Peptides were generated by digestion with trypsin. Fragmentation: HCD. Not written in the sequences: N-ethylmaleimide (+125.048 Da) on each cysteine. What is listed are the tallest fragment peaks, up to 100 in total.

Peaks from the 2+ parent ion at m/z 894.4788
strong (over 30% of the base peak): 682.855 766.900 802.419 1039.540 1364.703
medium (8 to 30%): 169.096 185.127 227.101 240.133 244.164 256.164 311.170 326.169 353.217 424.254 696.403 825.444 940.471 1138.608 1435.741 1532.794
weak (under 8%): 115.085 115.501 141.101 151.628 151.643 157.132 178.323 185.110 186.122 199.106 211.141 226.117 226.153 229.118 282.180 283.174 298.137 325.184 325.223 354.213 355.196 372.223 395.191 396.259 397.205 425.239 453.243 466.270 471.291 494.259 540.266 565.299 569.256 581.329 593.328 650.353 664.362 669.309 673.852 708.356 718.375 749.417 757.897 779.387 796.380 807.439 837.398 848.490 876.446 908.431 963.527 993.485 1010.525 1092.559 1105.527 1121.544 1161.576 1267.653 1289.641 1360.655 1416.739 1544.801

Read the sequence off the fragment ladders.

The neutral mass of the precursor (m/z 894.4788, 2+) is 1786.943 Da.

y ladder (C-terminus first), start = water + proton (19.018):
y2 244.164: +225.146 = a gap that may be K + P (this step gives no order)
y3 372.223: +128.059 = Q
y4 471.291: +99.068 = V
y6 696.403: +225.112 = a gap that may be P + Q (this step gives no order)
y7 825.444: +129.041 = E
y8 940.471: +115.027 = D
y9 1039.540: +99.069 = V
y10 1138.608: +99.068 = V
y11 1267.653: +129.045 = E
y12 1364.703: +97.050 = P
y13 1435.741: +71.038 = A
y14 1532.794: +97.053 = P
Difference between MH+ and the last y ion: 255.16 = a gap that may be R + V (this step gives no order)

b series (read from the N-terminus; start 1.007, a proton):
b2 185.127: +184.120 = a gap that may be A + L/I (this step gives no order)
b3 256.164: +71.037 = A
b4 353.217: +97.053 = P
b5 424.254: +71.037 = A
b7 650.353: +226.099 = a gap that may be E + P (this step gives no order)
b8 749.417: +99.064 = V
b9 848.490: +99.073 = V
b11 1092.559: +244.069 = a gap that may be D + E, or M(+15.99) + P (this step gives no order)
b? 1416.739: +324.180 = an unassigned stretch
b? 1544.801: +128.062 = Q
The whole peptide (MH+ - H2O) lies 225.14 above the last b ion, matching a gap that may be K + P (this step gives no order)

Combined: (184.120 Da)APAPEVVDE(225.112 Da)VQ(225.146 Da). These steps give only the mass of each gap.

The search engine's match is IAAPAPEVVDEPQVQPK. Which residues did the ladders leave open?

184.120 = IA (calculated 184.121)
225.112 = PQ (calculated 225.111)
225.146 = PK (calculated 225.148)
Whole peptide: calculated 1786.947 Da, measured 1786.943.

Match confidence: 99%
Assignments: 141.101 (int(AP-CO)); 157.132 (a2); 169.096 (int(AP)); 185.127 (b2); 199.106 (int(PE-CO)); 226.117 (int(PQ)); 226.153 (y2-H2O); 227.101 (int(PE)); 229.118 (int(EV)); 240.133 (int(AAP)); 244.164 (y2); 256.164 (b3); 298.137 (int(APE)); 311.170 (int(AAPA)); 325.184 (int(PQV)); 325.223 (a4); 326.169 (int(PEV)); 353.217 (b4); 354.213 (y3-H2O); 355.196 (y3-NH3); 372.223 (y3); 395.191 (int(PAPE)); 396.259 (a5); 397.205 (int(APEV)); 424.254 (b5); 425.239 (int(PEVV)); 453.243 (int(PQVQ)); 471.291 (y4); 494.259 (int(PAPEV)); 540.266 (int(PEVVD)); 593.328 (int(PAPEVV)); 650.353 (b7); 669.309 (int(PEVVDE)); 673.852 (y12-H2O++); 682.855 (y12++); 696.403 (y6); 718.375 (y13++); 749.417 (b8); 757.897 (y14-H2O++); 766.900 (y14++); 802.419 (y15++); 807.439 (y7-H2O); 825.444 (y7); 848.490 (b9); 940.471 (y8); 1039.540 (y9); 1092.559 (b11); 1138.608 (y10); 1267.653 (y11); 1364.703 (y12); 1416.739 (b14); 1435.741 (y13); 1532.794 (y14); 1544.801 (b15)